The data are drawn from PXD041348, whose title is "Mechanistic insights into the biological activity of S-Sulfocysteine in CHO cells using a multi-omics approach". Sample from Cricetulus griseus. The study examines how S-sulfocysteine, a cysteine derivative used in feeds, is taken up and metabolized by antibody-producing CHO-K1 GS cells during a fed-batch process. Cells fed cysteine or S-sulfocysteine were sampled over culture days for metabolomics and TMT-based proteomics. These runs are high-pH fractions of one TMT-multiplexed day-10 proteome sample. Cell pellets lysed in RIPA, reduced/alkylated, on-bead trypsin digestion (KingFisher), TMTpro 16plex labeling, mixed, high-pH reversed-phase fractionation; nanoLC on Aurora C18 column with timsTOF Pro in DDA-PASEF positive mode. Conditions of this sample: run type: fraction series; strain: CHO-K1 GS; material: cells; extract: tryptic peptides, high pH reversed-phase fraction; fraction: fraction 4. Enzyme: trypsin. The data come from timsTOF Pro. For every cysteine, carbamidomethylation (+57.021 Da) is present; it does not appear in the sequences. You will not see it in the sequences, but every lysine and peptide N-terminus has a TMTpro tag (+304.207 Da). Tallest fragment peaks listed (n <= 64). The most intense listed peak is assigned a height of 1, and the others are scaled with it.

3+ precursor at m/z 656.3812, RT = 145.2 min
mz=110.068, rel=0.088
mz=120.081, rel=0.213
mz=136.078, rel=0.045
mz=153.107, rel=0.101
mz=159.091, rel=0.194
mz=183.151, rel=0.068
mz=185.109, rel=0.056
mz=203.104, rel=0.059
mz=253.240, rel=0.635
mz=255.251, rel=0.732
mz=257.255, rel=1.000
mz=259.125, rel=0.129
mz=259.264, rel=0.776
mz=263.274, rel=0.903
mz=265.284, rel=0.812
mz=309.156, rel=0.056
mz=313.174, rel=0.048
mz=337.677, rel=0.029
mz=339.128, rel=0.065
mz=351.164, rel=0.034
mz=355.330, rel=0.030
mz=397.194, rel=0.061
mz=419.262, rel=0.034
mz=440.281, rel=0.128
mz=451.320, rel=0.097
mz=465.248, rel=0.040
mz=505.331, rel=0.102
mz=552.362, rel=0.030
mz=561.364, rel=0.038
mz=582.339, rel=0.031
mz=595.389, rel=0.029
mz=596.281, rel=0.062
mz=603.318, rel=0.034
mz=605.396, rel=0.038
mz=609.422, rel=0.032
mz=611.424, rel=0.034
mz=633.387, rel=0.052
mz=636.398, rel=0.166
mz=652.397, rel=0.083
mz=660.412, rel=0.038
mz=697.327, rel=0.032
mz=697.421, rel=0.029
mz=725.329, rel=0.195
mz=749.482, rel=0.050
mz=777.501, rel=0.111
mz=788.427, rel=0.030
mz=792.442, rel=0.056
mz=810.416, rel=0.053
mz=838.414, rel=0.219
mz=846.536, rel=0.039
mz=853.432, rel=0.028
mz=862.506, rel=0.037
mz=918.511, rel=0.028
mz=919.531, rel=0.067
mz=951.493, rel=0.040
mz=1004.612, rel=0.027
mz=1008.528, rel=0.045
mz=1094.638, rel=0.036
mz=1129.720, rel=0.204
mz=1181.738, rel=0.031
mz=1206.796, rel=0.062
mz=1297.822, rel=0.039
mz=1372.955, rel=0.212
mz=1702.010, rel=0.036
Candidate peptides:
1) CMELIGLPLANK (good)
Modified residues: only the fixed ones; Calculated monoisotopic mass: 1966.1241 Da; Mass error: -1.2 ppm; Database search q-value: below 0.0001; Precursor neutral mass: 1966.122 Da; Stretches of unproven order: A10-N11
Fragment matches:
838.414 → b4
1129.720 → y8
725.329 → b3
636.398 → y3
451.320 → y1
596.281 → b2
810.416 → a4
749.482 → y4
1008.528 → b6
465.248 → b1
951.493 → b5
846.536 → y5
697.327 → a3